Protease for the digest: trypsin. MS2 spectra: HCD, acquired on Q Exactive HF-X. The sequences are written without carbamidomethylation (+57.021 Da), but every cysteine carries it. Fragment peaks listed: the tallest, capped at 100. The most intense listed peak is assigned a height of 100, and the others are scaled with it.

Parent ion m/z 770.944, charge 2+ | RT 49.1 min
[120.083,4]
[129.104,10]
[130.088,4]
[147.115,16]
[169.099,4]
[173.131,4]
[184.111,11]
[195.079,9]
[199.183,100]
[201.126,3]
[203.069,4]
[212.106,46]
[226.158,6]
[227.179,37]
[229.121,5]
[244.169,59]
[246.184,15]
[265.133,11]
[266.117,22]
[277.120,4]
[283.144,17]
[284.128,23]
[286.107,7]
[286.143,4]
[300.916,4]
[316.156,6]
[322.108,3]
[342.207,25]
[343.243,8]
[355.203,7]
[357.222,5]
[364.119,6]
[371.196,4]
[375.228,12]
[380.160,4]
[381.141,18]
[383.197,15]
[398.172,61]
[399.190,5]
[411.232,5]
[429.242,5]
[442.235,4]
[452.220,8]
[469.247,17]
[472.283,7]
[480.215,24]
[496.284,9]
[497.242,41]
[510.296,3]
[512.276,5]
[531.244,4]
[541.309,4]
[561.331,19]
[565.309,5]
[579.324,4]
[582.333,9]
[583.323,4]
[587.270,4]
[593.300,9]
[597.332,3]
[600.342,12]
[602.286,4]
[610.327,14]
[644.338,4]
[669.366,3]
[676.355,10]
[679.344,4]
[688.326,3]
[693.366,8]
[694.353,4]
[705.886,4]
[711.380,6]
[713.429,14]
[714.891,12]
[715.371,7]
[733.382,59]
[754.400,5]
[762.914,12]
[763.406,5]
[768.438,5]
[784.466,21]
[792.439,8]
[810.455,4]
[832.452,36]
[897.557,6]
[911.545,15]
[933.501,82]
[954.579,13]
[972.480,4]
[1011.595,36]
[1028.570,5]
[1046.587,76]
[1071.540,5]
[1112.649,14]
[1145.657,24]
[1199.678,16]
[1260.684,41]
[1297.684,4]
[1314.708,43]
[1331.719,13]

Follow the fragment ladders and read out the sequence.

Since the precursor at m/z 770.944 has charge 2+, its neutral mass is 1539.873 Da.

y series, C-terminal residue first, counted from water plus a proton (19.018):
y1 147.115: +128.097 = K
y2 244.169: +97.054 = P
y4 472.283: +228.114 = a gap consistent with D + L/I, or E + V
y5 600.342: +128.059 = Q
y6 713.429: +113.087 = L/I
y7 784.466: +71.037 = A
y8 897.557: +113.091 = L/I
y9 954.579: +57.022 = G
y10 1011.595: +57.016 = G
y11 1112.649: +101.054 = T
y12 1199.678: +87.029 = S
y13 1314.708: +115.030 = D
Taking the last y ion from MH+ leaves 226.17 = a mass that would fit L/I + L/I

For the b series, read from the N-terminus and start from a proton (1.007):
b2 227.179: +226.172 = a mass that would fit L/I + L/I
b3 342.207: +115.028 = D
b4 429.242: +87.035 = S
b 644.338: +215.096 = a gap consistent with N + T, or Q + S

Sequence with mass gaps: <226.172>DSTGGLALQ<228.114>PK. L = Leu or Ile.

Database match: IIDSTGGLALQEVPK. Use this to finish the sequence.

226.172 = II (calculated 226.168)
228.114 = EV (calculated 228.111)
Its calculated mass is 1539.851 Da, and the precursor gives 1539.873.

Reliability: 99%
Peaks accounted for: y1-H2O = 129.104, y1-NH3 = 130.088, y1 = 147.115, a2 = 199.183, y2-H2O = 226.158, b2 = 227.179, y2 = 244.169, internal IDS = 316.156, b3 = 342.207, internal LQE = 371.196, b4-H2O = 411.232, b4 = 429.242, internal ALQE = 442.235, y4 = 472.283, b5-H2O = 512.276, y5-H2O = 582.333, y5-NH3 = 583.323, y5 = 600.342, b7 = 644.338, y14-NH3 2+ = 705.886, y6 = 713.429, y7 = 784.466, y8 = 897.557, y9 = 954.579, y10 = 1011.595, y11 = 1112.649, y12 = 1199.678, y13-NH3 = 1297.684, y13 = 1314.708
Probable co-eluting peptide: NPADVLTVGDSVEVK [z=2] - b2 = 212.106, y2 = 246.184, b3 = 283.144, y3 = 375.228, b4 = 398.172, b5 = 497.242, y5 = 561.331, b6 = 610.327, y6 = 676.355, b7 = 711.380, y7 = 733.382, y8 = 832.452, y9 = 933.501, y10 = 1046.587, y11 = 1145.657, y12 = 1260.684, y13 = 1331.719